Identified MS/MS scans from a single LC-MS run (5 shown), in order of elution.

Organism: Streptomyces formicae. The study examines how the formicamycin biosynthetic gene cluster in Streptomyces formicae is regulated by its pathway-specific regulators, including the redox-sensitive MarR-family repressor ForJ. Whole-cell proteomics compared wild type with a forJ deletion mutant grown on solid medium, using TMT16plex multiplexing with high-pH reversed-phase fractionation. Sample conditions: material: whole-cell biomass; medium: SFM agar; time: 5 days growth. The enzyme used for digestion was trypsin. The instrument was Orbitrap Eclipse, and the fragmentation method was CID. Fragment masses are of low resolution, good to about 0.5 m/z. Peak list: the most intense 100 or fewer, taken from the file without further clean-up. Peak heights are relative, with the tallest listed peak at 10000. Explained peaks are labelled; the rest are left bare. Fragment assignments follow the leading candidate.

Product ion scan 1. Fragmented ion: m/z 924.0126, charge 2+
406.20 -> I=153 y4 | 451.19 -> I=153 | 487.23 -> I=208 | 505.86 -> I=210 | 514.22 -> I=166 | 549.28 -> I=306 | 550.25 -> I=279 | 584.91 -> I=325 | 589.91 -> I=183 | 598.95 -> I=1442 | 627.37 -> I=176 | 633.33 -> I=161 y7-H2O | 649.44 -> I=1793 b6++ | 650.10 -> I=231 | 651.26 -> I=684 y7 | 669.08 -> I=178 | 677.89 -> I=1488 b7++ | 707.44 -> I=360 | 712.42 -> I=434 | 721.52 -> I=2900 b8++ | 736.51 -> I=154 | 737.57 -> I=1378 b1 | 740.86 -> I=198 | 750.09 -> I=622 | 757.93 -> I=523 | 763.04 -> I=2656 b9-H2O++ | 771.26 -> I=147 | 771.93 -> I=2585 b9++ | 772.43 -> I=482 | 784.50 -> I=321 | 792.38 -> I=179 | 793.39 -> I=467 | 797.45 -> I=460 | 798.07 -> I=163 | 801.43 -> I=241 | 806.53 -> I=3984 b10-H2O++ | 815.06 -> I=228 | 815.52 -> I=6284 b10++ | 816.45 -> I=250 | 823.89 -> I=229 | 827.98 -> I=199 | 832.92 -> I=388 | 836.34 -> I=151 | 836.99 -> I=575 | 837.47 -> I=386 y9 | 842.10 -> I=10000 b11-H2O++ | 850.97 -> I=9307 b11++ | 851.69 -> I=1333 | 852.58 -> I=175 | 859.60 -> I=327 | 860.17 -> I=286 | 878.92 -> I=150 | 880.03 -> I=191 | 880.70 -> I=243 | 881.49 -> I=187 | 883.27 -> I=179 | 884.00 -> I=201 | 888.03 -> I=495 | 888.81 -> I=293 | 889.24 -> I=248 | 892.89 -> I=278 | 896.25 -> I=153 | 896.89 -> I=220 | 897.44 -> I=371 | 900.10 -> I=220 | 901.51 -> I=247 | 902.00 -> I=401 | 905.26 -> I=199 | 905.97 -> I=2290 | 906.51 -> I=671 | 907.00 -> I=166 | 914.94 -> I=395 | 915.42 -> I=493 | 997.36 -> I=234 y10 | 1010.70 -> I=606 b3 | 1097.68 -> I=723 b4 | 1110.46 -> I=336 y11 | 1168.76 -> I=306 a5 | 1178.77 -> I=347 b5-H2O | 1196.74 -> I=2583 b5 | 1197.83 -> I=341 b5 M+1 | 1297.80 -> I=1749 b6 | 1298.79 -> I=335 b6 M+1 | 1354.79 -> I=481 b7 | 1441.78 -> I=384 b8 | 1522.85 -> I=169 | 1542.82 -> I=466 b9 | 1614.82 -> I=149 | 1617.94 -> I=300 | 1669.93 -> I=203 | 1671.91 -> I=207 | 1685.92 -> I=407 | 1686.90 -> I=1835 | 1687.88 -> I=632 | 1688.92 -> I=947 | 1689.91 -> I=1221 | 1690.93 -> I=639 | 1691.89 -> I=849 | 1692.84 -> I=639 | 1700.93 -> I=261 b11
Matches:
1. [TMTpro]-K[TMTpro]LC[Carbamidomethyl]SVTGSTSAQ (99%)

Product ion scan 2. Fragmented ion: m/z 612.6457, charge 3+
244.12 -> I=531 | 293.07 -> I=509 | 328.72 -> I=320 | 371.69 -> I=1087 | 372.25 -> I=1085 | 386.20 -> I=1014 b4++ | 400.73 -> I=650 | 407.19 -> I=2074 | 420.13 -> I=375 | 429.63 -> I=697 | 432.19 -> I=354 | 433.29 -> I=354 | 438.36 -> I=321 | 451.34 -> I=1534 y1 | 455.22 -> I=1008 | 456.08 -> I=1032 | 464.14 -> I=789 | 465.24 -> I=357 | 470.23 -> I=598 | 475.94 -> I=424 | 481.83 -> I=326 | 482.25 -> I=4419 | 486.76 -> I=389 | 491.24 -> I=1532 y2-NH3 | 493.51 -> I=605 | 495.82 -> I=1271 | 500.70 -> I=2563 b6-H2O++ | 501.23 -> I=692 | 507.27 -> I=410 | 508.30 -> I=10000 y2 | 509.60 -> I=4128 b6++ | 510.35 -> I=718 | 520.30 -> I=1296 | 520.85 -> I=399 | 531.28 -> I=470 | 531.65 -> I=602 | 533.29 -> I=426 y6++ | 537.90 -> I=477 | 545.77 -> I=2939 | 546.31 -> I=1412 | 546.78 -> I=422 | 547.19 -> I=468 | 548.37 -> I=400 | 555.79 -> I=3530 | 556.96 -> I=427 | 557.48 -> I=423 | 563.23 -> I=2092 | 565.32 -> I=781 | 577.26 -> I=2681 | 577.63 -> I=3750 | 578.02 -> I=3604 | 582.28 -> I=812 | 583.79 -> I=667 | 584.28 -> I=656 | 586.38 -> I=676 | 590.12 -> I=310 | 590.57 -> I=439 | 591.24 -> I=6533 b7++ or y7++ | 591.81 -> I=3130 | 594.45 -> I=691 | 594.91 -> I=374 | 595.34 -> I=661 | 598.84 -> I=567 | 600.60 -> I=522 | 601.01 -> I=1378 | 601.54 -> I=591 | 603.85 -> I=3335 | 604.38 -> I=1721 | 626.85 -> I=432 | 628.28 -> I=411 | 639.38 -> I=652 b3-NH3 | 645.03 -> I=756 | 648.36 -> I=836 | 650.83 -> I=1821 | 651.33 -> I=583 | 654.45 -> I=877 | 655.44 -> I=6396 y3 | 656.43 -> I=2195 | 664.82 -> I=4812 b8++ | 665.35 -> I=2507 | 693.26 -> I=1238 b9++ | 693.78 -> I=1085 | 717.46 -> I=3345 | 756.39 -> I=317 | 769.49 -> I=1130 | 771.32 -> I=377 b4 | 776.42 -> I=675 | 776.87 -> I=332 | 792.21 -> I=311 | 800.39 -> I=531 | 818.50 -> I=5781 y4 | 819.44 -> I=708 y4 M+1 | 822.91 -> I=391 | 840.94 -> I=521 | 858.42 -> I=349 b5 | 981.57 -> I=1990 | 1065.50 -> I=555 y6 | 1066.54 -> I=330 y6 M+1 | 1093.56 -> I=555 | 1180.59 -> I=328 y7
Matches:
1. [TMTpro]-N[Deamidated]HVDSC[Carbamidomethyl]YFGK[TMTpro] (98%)

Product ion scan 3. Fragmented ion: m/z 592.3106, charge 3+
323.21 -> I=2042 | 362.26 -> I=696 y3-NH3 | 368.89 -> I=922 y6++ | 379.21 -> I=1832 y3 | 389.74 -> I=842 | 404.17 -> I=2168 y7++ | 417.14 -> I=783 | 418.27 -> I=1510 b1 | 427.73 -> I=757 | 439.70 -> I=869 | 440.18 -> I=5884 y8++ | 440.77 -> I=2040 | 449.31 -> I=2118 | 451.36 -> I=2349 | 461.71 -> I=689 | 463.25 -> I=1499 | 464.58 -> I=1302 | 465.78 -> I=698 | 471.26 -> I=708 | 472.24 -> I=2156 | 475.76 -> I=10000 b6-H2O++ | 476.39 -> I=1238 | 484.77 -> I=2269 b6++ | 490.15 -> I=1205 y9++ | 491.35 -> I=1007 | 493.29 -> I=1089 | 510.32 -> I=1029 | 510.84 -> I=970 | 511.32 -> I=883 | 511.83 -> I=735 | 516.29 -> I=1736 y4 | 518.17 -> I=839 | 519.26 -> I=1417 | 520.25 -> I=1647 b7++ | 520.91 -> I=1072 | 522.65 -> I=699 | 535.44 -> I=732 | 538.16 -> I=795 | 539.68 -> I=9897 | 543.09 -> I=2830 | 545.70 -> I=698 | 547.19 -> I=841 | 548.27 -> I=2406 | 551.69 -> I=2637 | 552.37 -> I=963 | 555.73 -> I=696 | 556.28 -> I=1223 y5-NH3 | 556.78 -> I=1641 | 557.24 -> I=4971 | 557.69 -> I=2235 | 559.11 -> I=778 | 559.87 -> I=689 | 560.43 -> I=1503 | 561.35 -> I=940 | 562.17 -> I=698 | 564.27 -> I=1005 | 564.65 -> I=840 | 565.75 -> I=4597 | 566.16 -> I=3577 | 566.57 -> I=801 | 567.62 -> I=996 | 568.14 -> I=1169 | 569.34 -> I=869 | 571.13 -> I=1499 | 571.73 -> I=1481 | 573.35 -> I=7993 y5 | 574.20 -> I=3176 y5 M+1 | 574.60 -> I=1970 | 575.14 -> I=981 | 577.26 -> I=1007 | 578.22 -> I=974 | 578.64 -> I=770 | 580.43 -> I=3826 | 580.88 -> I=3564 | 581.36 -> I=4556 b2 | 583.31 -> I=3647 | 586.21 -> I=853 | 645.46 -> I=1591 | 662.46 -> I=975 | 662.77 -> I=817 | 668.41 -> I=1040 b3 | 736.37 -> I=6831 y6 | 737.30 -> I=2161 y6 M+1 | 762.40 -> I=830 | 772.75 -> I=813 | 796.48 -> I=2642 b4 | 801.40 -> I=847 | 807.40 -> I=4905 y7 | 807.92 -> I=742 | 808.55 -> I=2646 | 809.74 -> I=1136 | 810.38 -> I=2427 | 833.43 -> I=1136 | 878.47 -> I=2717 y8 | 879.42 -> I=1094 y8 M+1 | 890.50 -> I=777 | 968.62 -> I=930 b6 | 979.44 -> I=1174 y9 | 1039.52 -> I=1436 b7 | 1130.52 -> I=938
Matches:
1. [TMTpro]-IYSQTAAYGHFGR (99%)

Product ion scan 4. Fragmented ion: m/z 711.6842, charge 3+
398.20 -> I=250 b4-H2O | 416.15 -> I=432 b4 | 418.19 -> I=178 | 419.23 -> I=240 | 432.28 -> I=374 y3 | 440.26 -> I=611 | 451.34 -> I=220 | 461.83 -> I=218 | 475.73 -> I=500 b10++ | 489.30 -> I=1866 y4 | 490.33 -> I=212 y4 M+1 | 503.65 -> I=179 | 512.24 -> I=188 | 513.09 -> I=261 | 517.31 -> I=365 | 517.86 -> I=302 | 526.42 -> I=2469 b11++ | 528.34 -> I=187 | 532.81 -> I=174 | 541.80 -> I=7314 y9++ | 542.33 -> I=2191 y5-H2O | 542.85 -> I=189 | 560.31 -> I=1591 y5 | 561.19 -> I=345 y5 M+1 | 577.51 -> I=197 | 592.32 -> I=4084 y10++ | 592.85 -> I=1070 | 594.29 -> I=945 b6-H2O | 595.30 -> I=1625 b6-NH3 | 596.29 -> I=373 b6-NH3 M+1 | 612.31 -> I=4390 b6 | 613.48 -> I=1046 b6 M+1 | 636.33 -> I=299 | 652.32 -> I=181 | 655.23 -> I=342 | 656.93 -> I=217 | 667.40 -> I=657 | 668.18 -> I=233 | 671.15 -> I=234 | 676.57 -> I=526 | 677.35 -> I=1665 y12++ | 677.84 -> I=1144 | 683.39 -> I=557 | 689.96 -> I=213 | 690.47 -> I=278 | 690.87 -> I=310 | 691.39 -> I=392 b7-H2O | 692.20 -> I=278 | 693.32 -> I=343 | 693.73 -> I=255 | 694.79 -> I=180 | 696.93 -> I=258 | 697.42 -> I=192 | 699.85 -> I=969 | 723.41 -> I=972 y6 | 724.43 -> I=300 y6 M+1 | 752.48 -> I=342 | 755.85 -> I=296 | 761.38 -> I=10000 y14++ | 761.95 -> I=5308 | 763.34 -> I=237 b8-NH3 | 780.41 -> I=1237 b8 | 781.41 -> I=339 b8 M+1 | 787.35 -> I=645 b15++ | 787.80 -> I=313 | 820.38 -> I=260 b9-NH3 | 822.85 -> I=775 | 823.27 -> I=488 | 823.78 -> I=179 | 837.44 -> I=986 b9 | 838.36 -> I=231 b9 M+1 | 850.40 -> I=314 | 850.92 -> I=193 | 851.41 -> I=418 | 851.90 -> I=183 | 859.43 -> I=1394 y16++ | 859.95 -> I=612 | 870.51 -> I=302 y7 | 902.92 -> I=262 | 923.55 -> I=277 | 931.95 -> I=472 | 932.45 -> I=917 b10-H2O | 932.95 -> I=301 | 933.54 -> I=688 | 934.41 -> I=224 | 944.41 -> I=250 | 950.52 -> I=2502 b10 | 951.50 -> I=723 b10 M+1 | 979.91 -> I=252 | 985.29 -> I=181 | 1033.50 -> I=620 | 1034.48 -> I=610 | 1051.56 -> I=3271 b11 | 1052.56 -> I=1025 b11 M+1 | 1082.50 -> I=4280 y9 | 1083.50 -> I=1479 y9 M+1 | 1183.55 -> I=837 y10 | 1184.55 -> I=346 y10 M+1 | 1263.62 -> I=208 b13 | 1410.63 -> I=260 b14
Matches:
1. VDNSPVPAGITPDFYAGWAR (99%)

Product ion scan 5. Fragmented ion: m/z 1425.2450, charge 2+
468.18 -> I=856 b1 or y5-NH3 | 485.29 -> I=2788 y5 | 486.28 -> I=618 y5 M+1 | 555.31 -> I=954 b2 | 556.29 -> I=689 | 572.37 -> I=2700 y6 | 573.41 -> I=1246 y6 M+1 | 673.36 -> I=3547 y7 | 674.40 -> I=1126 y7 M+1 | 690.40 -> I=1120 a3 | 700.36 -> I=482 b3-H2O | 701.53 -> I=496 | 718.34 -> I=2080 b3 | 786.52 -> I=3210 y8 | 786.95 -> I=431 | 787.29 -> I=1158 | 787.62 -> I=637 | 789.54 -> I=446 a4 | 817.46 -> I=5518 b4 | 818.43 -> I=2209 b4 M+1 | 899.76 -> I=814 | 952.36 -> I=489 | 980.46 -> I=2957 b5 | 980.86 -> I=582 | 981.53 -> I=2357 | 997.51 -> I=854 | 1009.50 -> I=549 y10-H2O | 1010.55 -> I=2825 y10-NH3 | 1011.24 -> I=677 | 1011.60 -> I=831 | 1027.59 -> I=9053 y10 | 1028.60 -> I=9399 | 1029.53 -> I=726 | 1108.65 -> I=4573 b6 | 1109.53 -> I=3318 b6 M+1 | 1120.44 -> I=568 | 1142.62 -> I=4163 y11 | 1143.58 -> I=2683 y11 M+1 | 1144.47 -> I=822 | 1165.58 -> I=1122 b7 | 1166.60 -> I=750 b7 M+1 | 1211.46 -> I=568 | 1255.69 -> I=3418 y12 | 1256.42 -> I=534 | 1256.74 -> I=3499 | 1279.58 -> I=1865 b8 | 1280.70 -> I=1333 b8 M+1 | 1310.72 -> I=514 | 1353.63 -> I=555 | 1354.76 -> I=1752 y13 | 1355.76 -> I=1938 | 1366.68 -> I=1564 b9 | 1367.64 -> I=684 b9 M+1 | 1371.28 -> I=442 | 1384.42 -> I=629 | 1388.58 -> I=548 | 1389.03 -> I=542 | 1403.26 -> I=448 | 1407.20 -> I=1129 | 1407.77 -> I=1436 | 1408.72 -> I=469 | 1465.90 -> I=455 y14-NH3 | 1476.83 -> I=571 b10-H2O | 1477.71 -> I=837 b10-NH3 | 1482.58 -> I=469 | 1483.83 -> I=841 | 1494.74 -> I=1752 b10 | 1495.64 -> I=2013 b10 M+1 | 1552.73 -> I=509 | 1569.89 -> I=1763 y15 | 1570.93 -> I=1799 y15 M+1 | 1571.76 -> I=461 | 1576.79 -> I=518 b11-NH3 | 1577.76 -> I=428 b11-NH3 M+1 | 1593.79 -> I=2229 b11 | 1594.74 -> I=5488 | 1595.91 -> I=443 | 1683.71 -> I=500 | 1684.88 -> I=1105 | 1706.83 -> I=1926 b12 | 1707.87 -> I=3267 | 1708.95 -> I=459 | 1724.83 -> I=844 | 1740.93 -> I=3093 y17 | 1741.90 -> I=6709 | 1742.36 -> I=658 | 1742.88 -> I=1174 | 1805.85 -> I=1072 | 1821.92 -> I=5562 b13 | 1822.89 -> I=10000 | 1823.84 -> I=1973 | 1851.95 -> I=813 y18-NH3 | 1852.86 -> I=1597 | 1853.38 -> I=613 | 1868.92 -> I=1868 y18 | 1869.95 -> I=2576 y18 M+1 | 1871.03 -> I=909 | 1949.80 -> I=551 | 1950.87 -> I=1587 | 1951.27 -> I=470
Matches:
1. [TMTpro]-YSYVYQGNSQVLDQILTSPGVGR picked at isotope +1 (90%)